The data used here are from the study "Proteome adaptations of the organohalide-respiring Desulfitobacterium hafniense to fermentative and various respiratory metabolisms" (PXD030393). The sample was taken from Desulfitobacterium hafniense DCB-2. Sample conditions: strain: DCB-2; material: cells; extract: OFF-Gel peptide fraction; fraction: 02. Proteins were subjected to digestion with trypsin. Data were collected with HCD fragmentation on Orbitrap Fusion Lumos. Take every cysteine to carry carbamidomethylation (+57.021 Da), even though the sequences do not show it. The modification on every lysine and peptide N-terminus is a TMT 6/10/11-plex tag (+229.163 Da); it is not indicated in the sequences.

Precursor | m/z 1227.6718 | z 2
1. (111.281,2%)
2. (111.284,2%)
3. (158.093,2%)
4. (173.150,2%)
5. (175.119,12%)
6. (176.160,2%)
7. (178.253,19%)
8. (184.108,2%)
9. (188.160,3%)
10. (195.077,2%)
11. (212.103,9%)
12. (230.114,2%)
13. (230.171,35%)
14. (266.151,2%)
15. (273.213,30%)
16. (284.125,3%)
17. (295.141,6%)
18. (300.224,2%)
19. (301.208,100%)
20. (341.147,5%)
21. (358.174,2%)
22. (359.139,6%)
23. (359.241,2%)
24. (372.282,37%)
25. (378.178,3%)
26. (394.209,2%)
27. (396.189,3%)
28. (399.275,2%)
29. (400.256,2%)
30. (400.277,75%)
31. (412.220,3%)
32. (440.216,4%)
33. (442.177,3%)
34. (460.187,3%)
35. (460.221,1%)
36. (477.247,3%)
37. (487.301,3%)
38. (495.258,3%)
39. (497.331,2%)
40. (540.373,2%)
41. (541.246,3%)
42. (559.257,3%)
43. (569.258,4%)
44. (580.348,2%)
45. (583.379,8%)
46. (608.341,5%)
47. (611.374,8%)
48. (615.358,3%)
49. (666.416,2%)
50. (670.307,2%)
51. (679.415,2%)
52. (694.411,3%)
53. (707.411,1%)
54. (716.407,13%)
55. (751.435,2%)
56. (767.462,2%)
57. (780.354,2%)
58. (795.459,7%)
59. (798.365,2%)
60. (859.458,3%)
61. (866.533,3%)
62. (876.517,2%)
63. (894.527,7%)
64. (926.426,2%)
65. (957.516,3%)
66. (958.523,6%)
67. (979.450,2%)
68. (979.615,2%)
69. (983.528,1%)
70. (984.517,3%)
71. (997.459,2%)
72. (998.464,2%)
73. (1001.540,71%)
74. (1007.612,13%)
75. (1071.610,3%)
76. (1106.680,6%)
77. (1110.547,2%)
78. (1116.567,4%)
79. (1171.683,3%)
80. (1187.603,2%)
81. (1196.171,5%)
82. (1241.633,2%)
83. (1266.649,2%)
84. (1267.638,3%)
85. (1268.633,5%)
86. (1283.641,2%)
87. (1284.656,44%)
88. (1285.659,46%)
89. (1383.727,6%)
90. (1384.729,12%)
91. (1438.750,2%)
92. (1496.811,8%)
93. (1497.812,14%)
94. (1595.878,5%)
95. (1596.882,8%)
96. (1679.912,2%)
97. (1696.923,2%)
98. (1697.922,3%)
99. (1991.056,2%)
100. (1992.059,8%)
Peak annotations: 175.119 y1, 359.241 y3, 487.301 y4, 615.358 y5, 716.407 y6, 1001.540 y9, 1116.567 y10, 1187.603 y11, 1284.656 y12, 1383.727 y13, 1496.811 y14, 1595.878 y15, 1696.923 y16, 301.208 b1, 400.277 b2, 497.331 b3, 611.374 b4, 859.458 b6, 958.523 b7, 1071.610 b8, 158.093 y1-17, 983.528 y9-18, 984.517 y9-17, 1266.649 y12-18, 1267.638 y12-17, 1679.912 y16-17, 1991.056 y19-64, 694.411 b5-64, 795.459 b6-64, 894.527 b7-64, 1007.612 b8-64, 1106.680 b9-64, 273.213 a1, 372.282 a2, 583.379 a4, 184.108 internal-PN-28, 212.103 internal-PN, 230.114 internal-TQ, 284.125 internal-PAD, 341.147 internal-PADG, 358.174 internal-TQQ, 359.139 internal-PNM(ox), 440.216 internal-PADGV, 460.187 internal-PNM(ox)T, 559.257 internal-PNM(ox)TV, 569.258 internal-PADGVE, 230.171 tag ion, 1268.633 y12-17 13C, 1285.659 y12 13C, 1596.882 y15 13C, 1697.922 y16 13C
Interpretation: AVPNM(ox)TVLVPADGVETQQAIR (0.99)
Elemental formula: C103[13C]4H181N28[15N]O34S | Calculated mass: 2453.3151 Da | Mass error: +5.7 ppm | Intensity explained: 80% | Bond coverage: 17 of 20 | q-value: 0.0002 | Taxon: Desulfitobacterium hafniense